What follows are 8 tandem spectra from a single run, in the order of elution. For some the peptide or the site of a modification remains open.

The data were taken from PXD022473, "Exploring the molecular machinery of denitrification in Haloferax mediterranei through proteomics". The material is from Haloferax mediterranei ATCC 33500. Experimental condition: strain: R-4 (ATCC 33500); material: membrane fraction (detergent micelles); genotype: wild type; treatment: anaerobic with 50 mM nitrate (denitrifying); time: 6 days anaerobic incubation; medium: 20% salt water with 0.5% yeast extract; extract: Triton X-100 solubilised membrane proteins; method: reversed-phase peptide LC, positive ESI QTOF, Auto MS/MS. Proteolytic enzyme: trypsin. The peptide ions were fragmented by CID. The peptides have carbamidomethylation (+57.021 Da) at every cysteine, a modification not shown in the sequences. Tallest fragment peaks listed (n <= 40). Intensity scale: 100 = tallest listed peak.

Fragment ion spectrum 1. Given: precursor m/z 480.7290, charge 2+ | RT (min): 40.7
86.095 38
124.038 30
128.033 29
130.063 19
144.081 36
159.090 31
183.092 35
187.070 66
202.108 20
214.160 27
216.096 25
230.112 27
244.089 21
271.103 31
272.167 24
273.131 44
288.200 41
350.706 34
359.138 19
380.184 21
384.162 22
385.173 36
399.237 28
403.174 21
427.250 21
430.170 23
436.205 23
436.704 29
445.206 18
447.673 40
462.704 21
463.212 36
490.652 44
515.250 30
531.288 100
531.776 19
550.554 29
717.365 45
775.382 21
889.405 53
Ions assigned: 86.095 [imm. L/I], 159.090 [imm. W], 187.070 [b2], 216.096 [a3], 244.089 [b3], 288.200 [y2], 399.237 [y3-NH3], 430.170 [b4], 436.205 [y7-H2O^2], 436.704 [y7-NH3^2], 445.206 [y7^2], 531.288 [y4], 717.365 [y5], 889.405 [y7]
Call: AN(deam)GWDQLR
Confidence: 95%
Elemental formula: C41H61N13O14
Intensity explained: 42%
Order not fixed by the main ion series: D5-Q6, L7-R8

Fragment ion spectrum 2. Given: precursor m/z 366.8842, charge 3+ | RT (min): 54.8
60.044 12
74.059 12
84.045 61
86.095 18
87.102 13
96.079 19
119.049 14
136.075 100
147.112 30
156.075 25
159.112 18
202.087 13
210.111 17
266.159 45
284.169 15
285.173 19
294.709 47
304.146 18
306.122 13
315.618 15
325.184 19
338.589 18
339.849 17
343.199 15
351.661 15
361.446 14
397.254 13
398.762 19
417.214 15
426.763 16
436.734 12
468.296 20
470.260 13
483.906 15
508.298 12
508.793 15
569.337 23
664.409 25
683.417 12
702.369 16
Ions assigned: 74.059 [y1^2], 86.095 [imm. L/I], 136.075 [imm. Y], 147.112 [y1], 266.159 [y2-H2O], 284.169 [y2], 285.173 [y5^2], 397.254 [y3], 417.214 [b4], 426.763 [y8^2], 468.296 [y4], 508.298 [y9^2], 569.337 [y5], 664.409 [y6-H2O], 702.369 [b7]
Call: T(-h2o)YGILTAIHK
Confidence: 90%
Elemental formula: C52H83N13O13
Intensity explained: 45%
Species: Haloferax mediterranei
Order not fixed by the main ion series: G3-I4

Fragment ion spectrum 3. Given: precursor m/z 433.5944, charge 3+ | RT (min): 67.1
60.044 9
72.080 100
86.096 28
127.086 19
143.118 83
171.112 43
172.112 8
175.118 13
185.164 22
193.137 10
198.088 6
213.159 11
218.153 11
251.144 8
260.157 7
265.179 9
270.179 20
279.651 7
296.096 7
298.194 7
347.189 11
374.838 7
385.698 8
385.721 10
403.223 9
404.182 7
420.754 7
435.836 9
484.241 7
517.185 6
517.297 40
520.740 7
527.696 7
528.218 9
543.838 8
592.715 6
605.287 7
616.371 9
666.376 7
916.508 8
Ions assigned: 72.080 [imm. V], 86.096 [imm. L/I], 143.118 [a2], 171.112 [b2], 185.164 [int. IV-CO], 213.159 [int. IV], 218.153 [y2], 270.179 [b3], 347.189 [y3], 385.721 [y7-NH3^2], 517.297 [y5], 616.371 [y6], 666.376 [b6-NH3], 916.508 [y8]
Call: GIVLEK(carb)VGIEAK
Confidence: 90%
Elemental formula: C58H103N15O18
Intensity explained: 65%
Species: Haloferax mediterranei
Order not fixed by the main ion series: G1-I2, E5-K6, G8-I9, A11-K12

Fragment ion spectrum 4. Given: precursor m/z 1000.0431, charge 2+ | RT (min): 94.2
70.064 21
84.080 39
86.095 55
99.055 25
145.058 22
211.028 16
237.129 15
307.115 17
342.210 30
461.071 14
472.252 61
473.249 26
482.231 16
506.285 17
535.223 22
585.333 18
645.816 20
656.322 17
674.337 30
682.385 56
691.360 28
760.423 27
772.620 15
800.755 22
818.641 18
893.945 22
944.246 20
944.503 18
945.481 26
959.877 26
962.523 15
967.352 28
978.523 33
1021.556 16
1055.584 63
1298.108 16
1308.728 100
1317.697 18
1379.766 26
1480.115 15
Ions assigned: 70.064 [imm. P], 84.080 [imm. K-NH3], 86.095 [imm. L/I], 342.210 [b3], 472.252 [y5], 473.249 [b4], 585.333 [y6], 674.337 [b6-NH3], 682.385 [y7], 691.360 [b6], 944.503 [b9], 1055.584 [y10], 1308.728 [y13], 1317.697 [b12], 1379.766 [y14]
Call: LK(carb)GMFAPGVPLYPLPGNGK
Confidence: 30%
Alternative assignments: (carb)-LKGMFAPGVPLYPLPGNGK, probability 10%; other, probability 60%

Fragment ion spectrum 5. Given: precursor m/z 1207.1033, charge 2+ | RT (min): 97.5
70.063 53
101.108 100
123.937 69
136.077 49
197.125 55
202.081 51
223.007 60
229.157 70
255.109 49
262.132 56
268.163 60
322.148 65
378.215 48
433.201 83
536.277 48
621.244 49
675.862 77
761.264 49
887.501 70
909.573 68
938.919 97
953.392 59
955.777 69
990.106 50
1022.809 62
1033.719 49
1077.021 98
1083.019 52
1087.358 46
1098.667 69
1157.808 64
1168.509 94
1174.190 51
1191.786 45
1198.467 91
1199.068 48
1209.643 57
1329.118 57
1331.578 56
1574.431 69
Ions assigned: 70.063 [imm. P], 101.108 [imm. K], 136.077 [imm. Y], 433.201 [y4], 887.501 [b8], 1077.021 [y19^2]
Call: FLPVGPIYPDNDQLIYIGNDK with a sodium ion in place of a proton (+21.982 Da); the site is not settled
Confidence: 40%
Alternative assignments: other, probability 60%

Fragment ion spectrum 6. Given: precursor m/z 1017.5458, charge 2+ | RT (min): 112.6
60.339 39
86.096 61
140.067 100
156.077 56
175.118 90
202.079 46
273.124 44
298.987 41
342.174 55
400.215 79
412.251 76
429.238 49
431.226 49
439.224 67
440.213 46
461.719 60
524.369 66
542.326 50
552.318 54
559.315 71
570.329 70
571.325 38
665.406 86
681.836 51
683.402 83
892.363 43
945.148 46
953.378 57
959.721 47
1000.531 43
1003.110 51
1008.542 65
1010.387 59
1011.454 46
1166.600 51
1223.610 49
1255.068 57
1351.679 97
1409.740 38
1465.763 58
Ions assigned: 86.096 [imm. L/I], 175.118 [y1], 400.215 [b4], 412.251 [int. QGII], 439.224 [b5-H2O], 440.213 [b5-NH3], 542.326 [a6], 552.318 [b6-H2O], 559.315 [y5], 570.329 [b6], 665.406 [b7-H2O], 683.402 [b7], 1008.542 [precursor-H2O^2], 1166.600 [y10], 1223.610 [y11], 1351.679 [y12]
Call: IGTQGIIQGTYETLAELAR
Confidence: 90%
Elemental formula: C89H148N24O30
Intensity explained: 47%
Species: Haloferax mediterranei
Order not fixed by the main ion series: I1-Q4, G5-I6, T10-L14, A15-A18

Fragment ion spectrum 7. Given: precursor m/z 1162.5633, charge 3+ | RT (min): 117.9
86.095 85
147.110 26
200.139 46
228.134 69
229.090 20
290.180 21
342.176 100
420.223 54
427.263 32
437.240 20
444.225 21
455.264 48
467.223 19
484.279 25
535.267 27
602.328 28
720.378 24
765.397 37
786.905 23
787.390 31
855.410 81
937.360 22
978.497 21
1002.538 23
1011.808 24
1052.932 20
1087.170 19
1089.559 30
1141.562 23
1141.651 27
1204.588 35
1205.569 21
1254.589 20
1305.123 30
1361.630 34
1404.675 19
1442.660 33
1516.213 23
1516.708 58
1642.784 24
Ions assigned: 86.095 [imm. L/I], 147.110 [y1], 200.139 [a2], 228.134 [b2], 342.176 [b3], 420.223 [y4], 427.263 [a4], 455.264 [b4], 602.328 [b5], 765.397 [b6], 786.905 [y16^2], 855.410 [y17^2], 978.497 [b8], 1002.538 [y10], 1089.559 [y11], 1204.588 [y12], 1254.589 [y25^2], 1442.660 [y28^2], 1516.213 [y29^2], 1516.708 [y29^2+i]
Call: LNNLFYNVEVVEDAGVDPASIDSPSALVDAMAK plus a sodium ion in place of a proton (+21.982 Da), site not determined
Confidence: 40%
Alternative assignments: other, probability 60%

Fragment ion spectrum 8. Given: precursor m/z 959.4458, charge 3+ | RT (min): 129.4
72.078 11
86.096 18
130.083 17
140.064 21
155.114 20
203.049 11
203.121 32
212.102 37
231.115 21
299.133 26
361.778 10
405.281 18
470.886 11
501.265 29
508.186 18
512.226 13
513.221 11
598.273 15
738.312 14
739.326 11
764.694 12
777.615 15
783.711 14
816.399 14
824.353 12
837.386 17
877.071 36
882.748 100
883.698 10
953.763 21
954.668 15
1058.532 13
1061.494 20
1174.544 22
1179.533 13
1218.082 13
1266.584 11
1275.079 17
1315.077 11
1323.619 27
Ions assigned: 72.078 [imm. V], 86.096 [imm. L/I], 130.083 [y1-NH3], 203.121 [a2], 231.115 [b2], 299.133 [int. PNS], 501.265 [y5], 512.226 [b5-NH3], 738.312 [b7-NH3], 816.399 [y8], 953.763 [precursor-NH3^3], 1058.532 [y10], 1061.494 [y19^2], 1174.544 [y21^2], 1218.082 [y22^2], 1266.584 [y23-NH3^2], 1275.079 [y23^2], 1315.077 [y24-NH3^2], 1323.619 [y24^2]
Call: VMPNSPELDLDDLEDLLEDSLPEGAK with a sodium ion in place of a proton (+21.982 Da) (unlocalised)
Confidence: 40%
Alternative assignments: other, probability 60%